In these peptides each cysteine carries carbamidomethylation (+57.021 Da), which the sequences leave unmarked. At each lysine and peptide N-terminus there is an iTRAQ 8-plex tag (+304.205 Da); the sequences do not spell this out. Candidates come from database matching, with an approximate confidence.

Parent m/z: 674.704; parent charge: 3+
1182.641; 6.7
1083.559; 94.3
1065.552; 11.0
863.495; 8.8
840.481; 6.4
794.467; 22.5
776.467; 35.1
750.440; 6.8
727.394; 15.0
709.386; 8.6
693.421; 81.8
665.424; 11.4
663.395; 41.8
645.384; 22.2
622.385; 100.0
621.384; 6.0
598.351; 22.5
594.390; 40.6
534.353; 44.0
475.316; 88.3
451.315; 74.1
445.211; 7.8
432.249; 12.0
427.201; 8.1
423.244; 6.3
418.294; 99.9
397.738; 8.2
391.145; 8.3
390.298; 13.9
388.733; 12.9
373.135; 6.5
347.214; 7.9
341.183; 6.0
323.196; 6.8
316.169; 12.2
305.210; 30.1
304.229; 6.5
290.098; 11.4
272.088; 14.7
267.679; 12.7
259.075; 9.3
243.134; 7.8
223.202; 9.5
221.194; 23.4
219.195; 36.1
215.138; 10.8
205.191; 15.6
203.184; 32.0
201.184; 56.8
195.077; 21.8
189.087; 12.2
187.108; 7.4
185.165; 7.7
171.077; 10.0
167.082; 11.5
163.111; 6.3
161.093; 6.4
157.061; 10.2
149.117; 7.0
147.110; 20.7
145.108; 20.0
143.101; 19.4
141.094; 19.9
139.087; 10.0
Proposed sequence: LGFATSSDVIEM[Oxidation]K
Certainty: 99%
Runners-up: none
Molecular formula: C75[13C]14H148N20[15N]2O28S | Calculated mass: 2021.0965 Da | Bonds covered: 10 of 12 | Precursor neutral mass: 2021.090 Da
Peak identities:
| m/z | ion |
|---|---|
| 161.093 | internal TS-CO |
| 171.077 | internal TS-H2O |
| 189.087 | internal TS |
| 215.138 | internal IE-CO |
| 243.134 | internal IE |
| 272.088 | internal SSD-H2O |
| 290.098 | internal SSD |
| 305.210 | tag ion |
| 390.298 | a1 |
| 391.145 | internal TSSD |
| 418.294 | b1 |
| 451.315 | y1 |
| 475.316 | b2 |
| 534.353 | y2-CH4SO |
| 594.390 | a3 |
| 598.351 | y2 |
| 622.385 | b3 |
| 663.395 | y3-CH4SO |
| 665.424 | a4 |
| 693.421 | b4 |
| 709.386 | y3-H2O |
| 727.394 | y3 |
| 776.467 | b5-H2O |
| 794.467 | b5 |
| 840.481 | y4 |
| 863.495 | b6-H2O |
| 1065.552 | b8-H2O |
| 1083.559 | b8 |
| 1182.641 | b9 |

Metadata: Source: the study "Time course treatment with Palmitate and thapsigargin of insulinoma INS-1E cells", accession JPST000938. Sample origin: Rattus rattus. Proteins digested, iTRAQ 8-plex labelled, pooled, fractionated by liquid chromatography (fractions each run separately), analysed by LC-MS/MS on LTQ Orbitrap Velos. The sample: material: INS-1E insulinoma cells; strain: INS-1E. Proteolysis: trypsin. Acquisition: HCD on LTQ Orbitrap Velos.